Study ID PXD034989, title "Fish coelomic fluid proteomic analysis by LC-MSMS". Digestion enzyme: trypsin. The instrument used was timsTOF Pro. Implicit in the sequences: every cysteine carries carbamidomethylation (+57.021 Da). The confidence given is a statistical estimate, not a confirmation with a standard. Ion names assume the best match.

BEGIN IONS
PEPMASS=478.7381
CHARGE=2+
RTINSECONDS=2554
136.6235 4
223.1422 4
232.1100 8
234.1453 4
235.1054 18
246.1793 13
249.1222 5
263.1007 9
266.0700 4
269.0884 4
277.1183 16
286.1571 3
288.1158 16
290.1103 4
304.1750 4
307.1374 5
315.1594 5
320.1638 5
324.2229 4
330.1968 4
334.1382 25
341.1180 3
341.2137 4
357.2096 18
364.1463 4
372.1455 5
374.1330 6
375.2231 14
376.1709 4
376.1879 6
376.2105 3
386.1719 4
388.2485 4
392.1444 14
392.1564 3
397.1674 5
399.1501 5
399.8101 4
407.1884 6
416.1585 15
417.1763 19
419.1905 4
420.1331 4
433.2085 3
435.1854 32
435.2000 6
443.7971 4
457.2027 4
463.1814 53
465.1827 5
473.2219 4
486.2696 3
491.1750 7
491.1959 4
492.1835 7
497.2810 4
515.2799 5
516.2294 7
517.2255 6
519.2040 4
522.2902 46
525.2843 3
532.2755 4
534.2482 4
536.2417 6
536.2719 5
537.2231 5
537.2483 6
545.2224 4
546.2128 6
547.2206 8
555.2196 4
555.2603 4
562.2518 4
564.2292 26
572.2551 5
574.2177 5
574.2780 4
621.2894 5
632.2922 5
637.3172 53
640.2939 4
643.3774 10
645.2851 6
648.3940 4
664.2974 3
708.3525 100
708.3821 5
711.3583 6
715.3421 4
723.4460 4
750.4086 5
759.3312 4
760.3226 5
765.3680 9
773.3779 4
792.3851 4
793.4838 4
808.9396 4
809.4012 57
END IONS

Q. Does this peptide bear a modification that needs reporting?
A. No modification to report.

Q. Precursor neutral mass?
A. 955.462 Da. Working: subtract the proton mass 1.00728 from the m/z, then multiply by 2.

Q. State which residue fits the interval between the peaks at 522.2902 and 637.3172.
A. The spacing of 115.0270 matches aspartate (D), whose residue mass is 115.0269.

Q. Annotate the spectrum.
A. 246.1793: y2 +VK; 375.2231: y3 +E; 522.2902: y4 +F; 637.3172: y5 +D; 708.3525: y6 +A; 809.4012: y7 +T; 249.1222: b2 +FT; 435.1854: b4 +AD; 357.2096: y3-H2O; 417.1763: b4-H2O; 407.1884: a4; 288.1158: int(TAD); 334.1382: int(ADF); 374.1330: int(DFE-H2O); 376.1879: int(FEV); 392.1444: int(DFE); 463.1814: int(ADFE)

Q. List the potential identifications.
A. FTADFEVK
Match probability: 0.99

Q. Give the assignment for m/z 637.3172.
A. Assignment for m/z 637.3172: y5, i.e. the last 5 residues (DFEVK), charge 1+.

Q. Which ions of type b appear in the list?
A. b2 and b4.

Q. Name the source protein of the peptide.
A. Complement C3-like (LOC113097363, A0A6P6PBH0, Carassius auratus), residues 218 to 225; number of other genes with the same peptide: 72.

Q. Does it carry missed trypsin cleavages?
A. Zero missed sites.